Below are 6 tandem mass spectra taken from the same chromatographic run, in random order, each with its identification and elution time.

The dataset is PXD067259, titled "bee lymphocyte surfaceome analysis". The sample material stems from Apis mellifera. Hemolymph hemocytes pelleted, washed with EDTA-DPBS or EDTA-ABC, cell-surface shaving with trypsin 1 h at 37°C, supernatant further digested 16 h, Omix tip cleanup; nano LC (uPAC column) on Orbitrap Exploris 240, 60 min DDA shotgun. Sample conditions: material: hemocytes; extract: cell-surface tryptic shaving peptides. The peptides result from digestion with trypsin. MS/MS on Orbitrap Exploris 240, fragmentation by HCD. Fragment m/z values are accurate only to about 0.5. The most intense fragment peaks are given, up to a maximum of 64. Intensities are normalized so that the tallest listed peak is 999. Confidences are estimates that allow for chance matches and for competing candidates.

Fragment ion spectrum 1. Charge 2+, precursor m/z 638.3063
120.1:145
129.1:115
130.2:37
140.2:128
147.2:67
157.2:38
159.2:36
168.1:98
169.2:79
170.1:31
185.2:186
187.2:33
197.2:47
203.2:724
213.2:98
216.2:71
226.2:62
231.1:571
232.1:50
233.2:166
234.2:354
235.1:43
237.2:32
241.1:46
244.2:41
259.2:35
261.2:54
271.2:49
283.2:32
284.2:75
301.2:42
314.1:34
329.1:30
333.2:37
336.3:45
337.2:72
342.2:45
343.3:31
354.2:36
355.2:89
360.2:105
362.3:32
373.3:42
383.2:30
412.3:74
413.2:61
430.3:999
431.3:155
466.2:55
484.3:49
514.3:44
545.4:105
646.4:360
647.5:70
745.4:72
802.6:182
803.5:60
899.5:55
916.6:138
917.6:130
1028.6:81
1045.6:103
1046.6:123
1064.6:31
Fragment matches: y1+ +K at 147.2, y2+ +S at 234.2, y3+ +V at 333.2, y4+ +P at 430.3, y5+ +D at 545.4, y6+ +T at 646.4, y7+ +V at 745.4, y7++ at 373.3, y8+ +G at 802.6, y9+ +N at 916.6, y10+ +E at 1045.6, b2+ +TE at 231.1, b3+ +E at 360.2, y1-H2O+ at 129.1, y2-H2O+ at 216.2, y4-H2O+ at 412.3, y9-NH3+ at 899.5, y10-NH3+ at 1028.6, b2-H2O+ at 213.2, b3-H2O+ at 342.2, b5-NH3+ at 514.3, a2+ at 203.2, y4+ iso1 at 431.3, y6+ iso1 at 647.5, y8+ iso1 at 803.5
Best match: TEENGVTDPVSK
Posterior probability: 0.99
tR = 9.8 min

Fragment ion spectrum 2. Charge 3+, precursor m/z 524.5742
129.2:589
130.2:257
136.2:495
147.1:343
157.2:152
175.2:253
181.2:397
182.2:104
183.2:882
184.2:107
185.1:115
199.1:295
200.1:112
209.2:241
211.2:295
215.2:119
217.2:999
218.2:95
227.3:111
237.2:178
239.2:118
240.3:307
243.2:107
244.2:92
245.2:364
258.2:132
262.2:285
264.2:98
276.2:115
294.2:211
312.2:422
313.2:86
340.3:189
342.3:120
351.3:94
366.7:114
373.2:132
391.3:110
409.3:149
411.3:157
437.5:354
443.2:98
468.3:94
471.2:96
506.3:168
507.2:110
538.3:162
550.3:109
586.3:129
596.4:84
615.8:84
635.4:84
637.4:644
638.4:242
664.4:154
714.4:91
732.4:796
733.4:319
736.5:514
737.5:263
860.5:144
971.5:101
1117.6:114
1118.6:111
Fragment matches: y1+ +K at 147.1, y2+ +D at 262.2, y3+ +E at 391.3, y4+ +D at 506.3, y5+ +E at 635.4, y6+ +P at 732.4, y6++ at 366.7, y7+ +K at 860.5, y9+ +EQ at 1117.6, y10++ +I at 615.8, y11++ +P at 664.4, b2+ +DE at 245.2, b3+ +P at 342.3, y1-H2O+ at 129.2, a2+ at 217.2, y3-H2O+ or y9+++ at 373.2, y6+ iso1 at 733.4
Best match: DEPIEQKPEDEDK
Posterior probability: 0.99
tR = 8.6 min

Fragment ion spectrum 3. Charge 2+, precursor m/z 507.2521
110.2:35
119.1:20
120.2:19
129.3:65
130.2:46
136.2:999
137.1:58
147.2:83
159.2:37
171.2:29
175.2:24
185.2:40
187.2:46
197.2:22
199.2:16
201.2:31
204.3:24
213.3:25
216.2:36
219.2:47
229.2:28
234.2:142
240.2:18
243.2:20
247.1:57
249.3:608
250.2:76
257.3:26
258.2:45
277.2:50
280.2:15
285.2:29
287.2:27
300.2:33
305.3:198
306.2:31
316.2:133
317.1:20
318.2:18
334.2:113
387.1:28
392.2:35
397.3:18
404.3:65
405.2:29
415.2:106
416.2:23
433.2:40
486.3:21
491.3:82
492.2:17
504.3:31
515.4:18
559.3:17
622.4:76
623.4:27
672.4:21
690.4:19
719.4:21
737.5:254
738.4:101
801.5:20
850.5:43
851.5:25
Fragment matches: y1+ +K at 147.2, y2+ +S at 234.2, y3+ +A at 305.3, y4+ +V at 404.3, y5+ +S at 491.3, y6+ +M at 622.4, y7+ +D at 737.5, y8+ +I at 850.5, b2+ +YI at 277.2, b3+ +D at 392.2, y1-H2O+ at 129.3, y2-H2O+ at 216.2, y3-H2O+ at 287.2, y7-H2O+ at 719.4, a2+ at 249.3, y5+ iso1 at 492.2, y6+ iso1 at 623.4, y7+ iso1 at 738.4, y8+ iso1 at 851.5
Best match: YIDMSVASK
Posterior probability: 0.99
tR = 15.2 min

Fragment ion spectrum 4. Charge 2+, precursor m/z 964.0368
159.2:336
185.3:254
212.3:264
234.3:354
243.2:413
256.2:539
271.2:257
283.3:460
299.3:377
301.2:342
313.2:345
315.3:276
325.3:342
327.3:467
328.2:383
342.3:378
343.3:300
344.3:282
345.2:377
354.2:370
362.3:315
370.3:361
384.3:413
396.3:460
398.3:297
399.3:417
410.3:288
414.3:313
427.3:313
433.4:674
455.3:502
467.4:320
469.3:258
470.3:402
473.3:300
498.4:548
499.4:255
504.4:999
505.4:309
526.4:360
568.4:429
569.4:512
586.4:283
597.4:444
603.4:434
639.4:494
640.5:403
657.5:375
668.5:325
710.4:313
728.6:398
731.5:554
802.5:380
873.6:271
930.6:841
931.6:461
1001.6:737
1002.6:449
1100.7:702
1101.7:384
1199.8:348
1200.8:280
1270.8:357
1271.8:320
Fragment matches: y2+ +SK at 234.3, y3+ +Q at 362.3, y4+ +A at 433.4, y5+ +A at 504.4, y6+ +V at 603.4, y8+ +GA at 731.5, y9+ +A at 802.5, y10+ +A at 873.6, y11+ +G at 930.6, y12+ +A at 1001.6, y13+ +V at 1100.7, y14+ +V at 1199.8, y15+ +A at 1270.8, b3+ +AAI at 256.2, b4+ +A at 327.3, b5+ +S at 414.3, b7+ +AT at 586.4, b8+ +A at 657.5, b9+ +A at 728.6, b5-H2O+ at 396.3, b6-H2O+ at 467.4, b7-H2O+ at 568.4, b8-H2O+ at 639.4, y5+ iso1 at 505.4, y11+ iso1 at 931.6, y12+ iso1 at 1002.6, y13+ iso1 at 1101.7, y14+ iso1 at 1200.8, y15+ iso1 at 1271.8
Best match: AAIASATAAVVAGAAGAVAAQSK
Posterior probability: 0.99
tR = 45.2 min

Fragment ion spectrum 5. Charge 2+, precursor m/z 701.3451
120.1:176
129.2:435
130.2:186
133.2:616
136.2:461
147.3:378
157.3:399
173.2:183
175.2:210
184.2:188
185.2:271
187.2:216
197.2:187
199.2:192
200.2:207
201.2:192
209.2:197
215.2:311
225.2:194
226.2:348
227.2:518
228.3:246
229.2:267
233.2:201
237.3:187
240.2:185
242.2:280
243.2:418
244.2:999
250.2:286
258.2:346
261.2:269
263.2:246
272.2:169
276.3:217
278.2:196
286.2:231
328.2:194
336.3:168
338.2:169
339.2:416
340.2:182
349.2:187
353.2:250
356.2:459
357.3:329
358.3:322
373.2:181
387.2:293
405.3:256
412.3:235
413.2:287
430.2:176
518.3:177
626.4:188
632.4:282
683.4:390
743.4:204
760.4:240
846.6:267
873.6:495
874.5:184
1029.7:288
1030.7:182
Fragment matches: y1+ +K at 147.3, y2+ +E at 276.3, y3+ +E at 405.3, y4+ +I at 518.3, y5+ +N at 632.4, y6+ +Q at 760.4, y7+ +I at 873.6, y9+ +GV at 1029.7, b2+ +DQ at 244.2, b3+ +E at 373.2, b4+ +G at 430.2, y1-H2O+ at 129.2, y2-H2O+ at 258.2, y3-H2O+ at 387.2, y6-NH3+ at 743.4, b2-H2O+ at 226.2, b2-NH3+ at 227.2, b3-NH3+ at 356.2, b4-H2O+ at 412.3, b4-NH3+ at 413.2, y7+ iso1 at 874.5, y9+ iso1 at 1030.7
Best match: DQEGVIQNIEEK
Posterior probability: 0.99
tR = 20.8 min

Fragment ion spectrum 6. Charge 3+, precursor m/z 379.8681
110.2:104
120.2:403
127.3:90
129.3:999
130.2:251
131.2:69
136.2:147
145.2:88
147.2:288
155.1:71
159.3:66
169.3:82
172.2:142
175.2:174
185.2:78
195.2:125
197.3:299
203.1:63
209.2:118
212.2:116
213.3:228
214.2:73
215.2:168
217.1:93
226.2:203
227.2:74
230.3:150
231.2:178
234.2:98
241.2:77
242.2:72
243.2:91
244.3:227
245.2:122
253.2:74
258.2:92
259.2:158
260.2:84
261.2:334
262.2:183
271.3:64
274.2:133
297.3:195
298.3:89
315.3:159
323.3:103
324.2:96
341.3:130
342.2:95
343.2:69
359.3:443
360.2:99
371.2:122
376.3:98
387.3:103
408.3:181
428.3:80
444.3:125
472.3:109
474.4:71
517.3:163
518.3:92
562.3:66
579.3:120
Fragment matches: y1+ +K at 147.2, y2+ +N at 261.2, y3+ +F at 408.3, y5+ +GN at 579.3, b2+ +KT at 230.3, b3+ +E at 359.3, b4+ +I at 472.3, y1-H2O+ at 129.3, y2-H2O+ at 243.2, y5-NH3+ at 562.3, b2-H2O+ at 212.2, b3-H2O+ at 341.3, b5-H2O++ at 271.3, immonium F at 120.2, b3+ iso1 at 360.2
Best match: KTEISGNFNK
Posterior probability: 0.99
tR = 9.5 min